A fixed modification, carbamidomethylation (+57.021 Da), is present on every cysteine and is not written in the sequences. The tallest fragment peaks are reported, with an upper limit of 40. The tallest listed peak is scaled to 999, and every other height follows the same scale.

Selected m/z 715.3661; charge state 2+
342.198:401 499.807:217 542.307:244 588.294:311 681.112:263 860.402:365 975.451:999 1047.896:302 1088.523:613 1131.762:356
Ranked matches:
1. IEVIDASNPDQTK 90%
Modifications: none; Chemical formula: C60H100N16O24; Theoretical neutral mass: 1428.7096 Da; Precursor mass error: +5.6 ppm; Bond coverage: 4 of 12; Order not shown by the fragments: I1-V3, A6-N8, P9-K13
Ions assigned:
m/z 342.20: b3
m/z 588.29: y5
m/z 860.40: y8
m/z 975.45: y9
m/z 1088.52: y10

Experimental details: Organism(s): Arabidopsis thaliana. Conditions of this sample: strain: Col-0; time: 2.5 weeks growth; medium: soil, 16 hour photoperiod. Proteins were proteolysed with trypsin. Instrument | Q Exactive.